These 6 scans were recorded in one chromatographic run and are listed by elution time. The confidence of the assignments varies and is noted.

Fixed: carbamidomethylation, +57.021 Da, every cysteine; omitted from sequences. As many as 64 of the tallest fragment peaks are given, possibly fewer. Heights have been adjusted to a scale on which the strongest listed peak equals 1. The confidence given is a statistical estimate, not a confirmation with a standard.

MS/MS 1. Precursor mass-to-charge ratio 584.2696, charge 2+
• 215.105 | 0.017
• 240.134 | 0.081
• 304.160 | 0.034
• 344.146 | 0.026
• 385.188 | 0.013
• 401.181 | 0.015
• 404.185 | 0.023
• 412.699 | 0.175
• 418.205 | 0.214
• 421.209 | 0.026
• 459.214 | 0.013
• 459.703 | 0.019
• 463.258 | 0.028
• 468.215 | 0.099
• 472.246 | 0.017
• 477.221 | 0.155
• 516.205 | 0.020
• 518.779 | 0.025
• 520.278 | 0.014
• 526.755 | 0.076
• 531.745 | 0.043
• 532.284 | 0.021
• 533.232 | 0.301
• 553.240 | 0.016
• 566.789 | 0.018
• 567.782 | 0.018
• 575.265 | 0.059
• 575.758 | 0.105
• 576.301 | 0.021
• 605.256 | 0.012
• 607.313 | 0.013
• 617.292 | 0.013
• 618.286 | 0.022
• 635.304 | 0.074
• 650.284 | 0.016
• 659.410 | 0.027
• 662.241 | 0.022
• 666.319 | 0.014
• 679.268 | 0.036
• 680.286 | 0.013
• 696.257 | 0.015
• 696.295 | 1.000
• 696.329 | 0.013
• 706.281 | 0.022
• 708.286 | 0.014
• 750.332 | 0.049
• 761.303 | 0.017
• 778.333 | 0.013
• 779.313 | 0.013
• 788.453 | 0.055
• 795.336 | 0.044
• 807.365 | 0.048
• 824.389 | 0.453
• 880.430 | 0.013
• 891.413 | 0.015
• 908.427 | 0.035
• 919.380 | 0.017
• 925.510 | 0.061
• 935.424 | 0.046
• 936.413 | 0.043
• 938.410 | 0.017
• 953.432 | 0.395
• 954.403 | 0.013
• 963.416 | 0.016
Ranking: {"E[Methyl]AEKYDNER": 0.90}
Labelled peaks: 215.105 b2 | 304.160 y2 | 344.146 b3 | 401.181 y3-17 | 404.185 y6-17^2 | 412.699 y6^2 | 418.205 y3 | 421.209 EKY internal | 468.215 y7-18^2 | 472.246 b4 | 477.221 y7^2 | 516.205 y4-17 | 533.232 y4 | 575.265 prec-18^2 | 575.758 prec-17^2 | 607.313 a5 | 617.292 b5-18 | 635.304 b5 | 679.268 y5-17 | 696.295 y5 | 750.332 b6 | 807.365 y6-17 | 824.389 y6 | 935.424 y7-18 | 936.413 y7-17 | 953.432 y7

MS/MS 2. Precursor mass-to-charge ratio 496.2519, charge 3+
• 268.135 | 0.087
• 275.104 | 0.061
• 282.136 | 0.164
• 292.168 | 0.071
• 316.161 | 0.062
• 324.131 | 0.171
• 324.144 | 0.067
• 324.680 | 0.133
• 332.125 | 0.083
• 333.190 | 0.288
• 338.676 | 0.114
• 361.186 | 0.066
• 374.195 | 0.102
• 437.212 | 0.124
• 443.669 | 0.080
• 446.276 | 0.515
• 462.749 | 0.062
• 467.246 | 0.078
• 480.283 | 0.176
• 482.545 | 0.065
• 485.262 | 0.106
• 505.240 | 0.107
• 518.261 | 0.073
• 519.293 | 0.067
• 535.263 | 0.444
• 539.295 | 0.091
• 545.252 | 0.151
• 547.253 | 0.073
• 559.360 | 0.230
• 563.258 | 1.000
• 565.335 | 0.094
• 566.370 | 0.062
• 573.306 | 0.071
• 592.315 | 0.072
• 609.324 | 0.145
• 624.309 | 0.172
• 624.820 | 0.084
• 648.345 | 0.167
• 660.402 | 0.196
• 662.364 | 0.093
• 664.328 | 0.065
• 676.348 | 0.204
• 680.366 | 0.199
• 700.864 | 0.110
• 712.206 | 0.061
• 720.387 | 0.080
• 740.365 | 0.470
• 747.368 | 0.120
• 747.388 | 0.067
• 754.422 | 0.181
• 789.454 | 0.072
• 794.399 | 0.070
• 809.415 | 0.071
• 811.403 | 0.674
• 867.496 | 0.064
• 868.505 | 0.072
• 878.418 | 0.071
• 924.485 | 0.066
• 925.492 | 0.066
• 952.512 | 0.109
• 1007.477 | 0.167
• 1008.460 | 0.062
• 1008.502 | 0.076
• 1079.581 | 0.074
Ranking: {"[Glu->pyro-Glu]-EKGEHLAMEYGIK": 0.70}
Labelled peaks: 282.136 b5^2 | 324.131 GEH internal | 338.676 b6^2 | 374.195 b7^2 | 437.212 GEHL internal | 462.749 y8^2 | 480.283 y4 | 535.263 a5 | 545.252 b5-18 | 563.258 b5 | 609.324 y5 | 624.309 y11^2 | 648.345 a6 | 676.348 b6 | 740.365 y6 | 747.388 b7 | 811.403 y7 | 878.418 b8 | 924.485 y8 | 925.492 y8 iso1 | 1007.477 b9

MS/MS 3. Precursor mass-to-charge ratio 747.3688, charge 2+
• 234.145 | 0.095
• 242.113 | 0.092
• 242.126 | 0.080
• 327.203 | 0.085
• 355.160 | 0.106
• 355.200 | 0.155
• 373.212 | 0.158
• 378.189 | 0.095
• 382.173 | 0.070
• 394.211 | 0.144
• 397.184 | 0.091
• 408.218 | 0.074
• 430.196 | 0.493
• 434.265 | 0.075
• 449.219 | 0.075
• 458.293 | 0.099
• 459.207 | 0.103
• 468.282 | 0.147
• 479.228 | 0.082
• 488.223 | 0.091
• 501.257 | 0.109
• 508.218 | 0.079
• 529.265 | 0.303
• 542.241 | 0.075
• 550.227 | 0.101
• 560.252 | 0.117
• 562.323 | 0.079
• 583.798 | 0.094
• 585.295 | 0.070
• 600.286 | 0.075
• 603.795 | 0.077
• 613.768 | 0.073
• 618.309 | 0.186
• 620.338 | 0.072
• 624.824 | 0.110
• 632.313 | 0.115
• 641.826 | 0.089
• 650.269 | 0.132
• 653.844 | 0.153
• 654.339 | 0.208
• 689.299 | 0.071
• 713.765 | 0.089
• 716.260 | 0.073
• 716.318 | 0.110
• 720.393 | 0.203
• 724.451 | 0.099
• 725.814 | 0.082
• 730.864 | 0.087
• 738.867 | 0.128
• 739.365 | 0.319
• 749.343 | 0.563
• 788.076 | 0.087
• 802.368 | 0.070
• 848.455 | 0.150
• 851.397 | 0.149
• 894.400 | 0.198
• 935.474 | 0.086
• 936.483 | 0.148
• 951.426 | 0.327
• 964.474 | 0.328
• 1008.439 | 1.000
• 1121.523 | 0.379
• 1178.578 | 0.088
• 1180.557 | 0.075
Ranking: {"GEKDVLCATDVASK isolated at M+1": 0.99}
Labelled peaks: 234.145 y2 | 430.196 b4 | 479.228 b9-17^2 | 529.265 b5 | 653.844 y12^2 | 802.368 b7 | 851.397 y8 | 964.474 y9 | 1178.578 y11

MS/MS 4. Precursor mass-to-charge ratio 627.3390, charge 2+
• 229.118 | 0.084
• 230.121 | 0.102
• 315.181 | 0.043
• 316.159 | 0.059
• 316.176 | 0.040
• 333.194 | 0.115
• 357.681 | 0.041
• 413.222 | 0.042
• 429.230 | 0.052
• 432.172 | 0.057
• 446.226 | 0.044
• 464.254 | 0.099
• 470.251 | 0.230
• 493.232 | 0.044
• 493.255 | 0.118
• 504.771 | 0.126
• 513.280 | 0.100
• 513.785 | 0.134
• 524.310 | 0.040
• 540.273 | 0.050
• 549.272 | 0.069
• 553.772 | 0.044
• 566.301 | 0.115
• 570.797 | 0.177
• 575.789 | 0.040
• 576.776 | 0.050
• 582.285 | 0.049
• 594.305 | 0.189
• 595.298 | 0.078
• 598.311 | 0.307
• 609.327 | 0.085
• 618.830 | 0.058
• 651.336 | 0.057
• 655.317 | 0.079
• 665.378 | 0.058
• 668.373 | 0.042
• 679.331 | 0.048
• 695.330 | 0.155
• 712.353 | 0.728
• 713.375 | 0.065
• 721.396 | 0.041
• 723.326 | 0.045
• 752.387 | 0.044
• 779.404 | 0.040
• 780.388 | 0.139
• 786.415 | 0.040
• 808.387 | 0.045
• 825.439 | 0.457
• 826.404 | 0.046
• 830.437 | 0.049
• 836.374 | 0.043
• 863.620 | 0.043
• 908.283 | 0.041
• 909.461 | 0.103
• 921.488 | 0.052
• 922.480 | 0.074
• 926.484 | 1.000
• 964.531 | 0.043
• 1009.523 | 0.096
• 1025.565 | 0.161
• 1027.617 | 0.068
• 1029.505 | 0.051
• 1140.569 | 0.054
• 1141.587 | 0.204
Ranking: {"LDVTLNQHWK": 0.99}
Labelled peaks: 229.118 b2 | 315.181 y2-18 | 316.159 y2-17 | 333.194 y2 | 413.222 y6^2 | 429.230 b4 | 470.251 y3 | 493.255 LNQH internal | 504.771 y8-17^2 | 513.280 y8^2 | 524.310 b5-18 | 570.797 y9^2 | 598.311 y4 | 618.830 prec-17^2 | 695.330 y5-17 | 712.353 y5 | 825.439 y6 | 909.461 y7-17 | 921.488 b8 | 926.484 y7 | 1025.565 y8 | 1140.569 y9

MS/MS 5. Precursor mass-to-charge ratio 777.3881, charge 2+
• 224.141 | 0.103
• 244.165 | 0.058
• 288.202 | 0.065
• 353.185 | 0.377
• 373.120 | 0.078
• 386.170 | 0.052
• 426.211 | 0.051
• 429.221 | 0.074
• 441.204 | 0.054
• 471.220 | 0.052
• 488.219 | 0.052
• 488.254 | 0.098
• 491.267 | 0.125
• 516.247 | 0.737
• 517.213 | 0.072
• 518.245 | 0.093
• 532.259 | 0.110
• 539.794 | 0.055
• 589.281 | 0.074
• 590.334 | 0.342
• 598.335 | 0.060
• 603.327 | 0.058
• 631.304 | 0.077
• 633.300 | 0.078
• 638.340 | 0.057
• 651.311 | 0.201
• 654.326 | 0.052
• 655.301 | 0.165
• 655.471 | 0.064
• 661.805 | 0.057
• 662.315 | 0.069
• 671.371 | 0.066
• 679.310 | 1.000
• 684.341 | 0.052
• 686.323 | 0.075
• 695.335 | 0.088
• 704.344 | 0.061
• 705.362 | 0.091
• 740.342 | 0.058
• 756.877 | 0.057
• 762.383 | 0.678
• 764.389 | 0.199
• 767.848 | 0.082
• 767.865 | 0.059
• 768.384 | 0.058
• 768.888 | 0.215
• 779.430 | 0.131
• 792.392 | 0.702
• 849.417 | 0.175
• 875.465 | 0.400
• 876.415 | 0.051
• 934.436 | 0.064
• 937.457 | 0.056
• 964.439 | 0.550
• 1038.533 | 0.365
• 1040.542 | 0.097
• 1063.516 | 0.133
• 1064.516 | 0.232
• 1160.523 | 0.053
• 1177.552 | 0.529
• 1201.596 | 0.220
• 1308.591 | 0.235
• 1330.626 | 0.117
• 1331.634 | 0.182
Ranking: {"QIE[Dehydrated]YYLGDVNMVK": 0.80}
Labelled peaks: 224.141 b2-18 | 353.185 b3 | 386.170 GDVN internal | 488.254 a4 | 491.267 y4 | 516.247 b4 | 590.334 y5 | 651.311 a5 | 679.310 b5 | 704.344 y12-18^2 | 705.362 y6 | 762.383 y7 | 768.384 prec-18^2 | 792.392 b6 | 849.417 b7 | 875.465 y8 | 964.439 b8 | 1038.533 y9 | 1063.516 b9 | 1160.523 b10-17 | 1177.552 b10 | 1201.596 y10 | 1308.591 b11

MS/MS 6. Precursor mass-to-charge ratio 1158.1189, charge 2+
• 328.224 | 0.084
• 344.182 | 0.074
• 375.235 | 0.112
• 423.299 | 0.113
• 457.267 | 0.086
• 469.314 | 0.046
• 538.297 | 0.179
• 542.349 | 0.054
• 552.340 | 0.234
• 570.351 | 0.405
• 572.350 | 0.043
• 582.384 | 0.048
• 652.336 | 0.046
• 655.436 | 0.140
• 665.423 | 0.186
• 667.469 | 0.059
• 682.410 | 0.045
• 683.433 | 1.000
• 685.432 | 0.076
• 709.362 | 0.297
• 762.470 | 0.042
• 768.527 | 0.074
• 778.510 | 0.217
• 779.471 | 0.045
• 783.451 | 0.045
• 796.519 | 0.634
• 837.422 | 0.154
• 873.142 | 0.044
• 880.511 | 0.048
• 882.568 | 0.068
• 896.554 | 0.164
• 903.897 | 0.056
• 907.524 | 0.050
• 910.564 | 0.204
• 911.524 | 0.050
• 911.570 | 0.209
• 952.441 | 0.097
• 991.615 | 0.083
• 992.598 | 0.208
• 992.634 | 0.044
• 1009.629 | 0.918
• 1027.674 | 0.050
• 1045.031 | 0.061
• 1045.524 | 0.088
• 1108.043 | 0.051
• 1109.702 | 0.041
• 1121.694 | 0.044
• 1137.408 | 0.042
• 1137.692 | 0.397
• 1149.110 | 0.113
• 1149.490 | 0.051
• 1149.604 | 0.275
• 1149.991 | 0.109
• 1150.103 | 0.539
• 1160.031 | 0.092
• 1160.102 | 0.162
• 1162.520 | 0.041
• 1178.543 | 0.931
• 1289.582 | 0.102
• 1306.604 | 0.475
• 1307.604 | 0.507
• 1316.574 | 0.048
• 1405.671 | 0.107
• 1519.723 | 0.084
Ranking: {"ILTLEILDVHPEDQGTYTVR isolated at M+3": 0.60}
Labelled peaks: 328.224 b3 | 344.182 TLE internal | 375.235 y3 | 423.299 b4-18 | 457.267 LTLE internal | 538.297 y4 | 552.340 b5-18 | 570.351 b5 | 655.436 a6 | 665.423 b6-18 | 683.433 b6 | 768.527 a7 | 778.510 b7-18 | 796.519 b7 | 992.598 b9-18

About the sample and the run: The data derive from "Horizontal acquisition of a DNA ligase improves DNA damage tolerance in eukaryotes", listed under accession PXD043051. This one is from Adineta vaga. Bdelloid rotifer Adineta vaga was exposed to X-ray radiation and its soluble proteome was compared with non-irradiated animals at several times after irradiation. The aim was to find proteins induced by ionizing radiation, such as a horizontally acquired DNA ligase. The sample: material: whole animal soluble protein extract. Enzyme used for proteolysis: trypsin. Spectra from timsTOF Pro.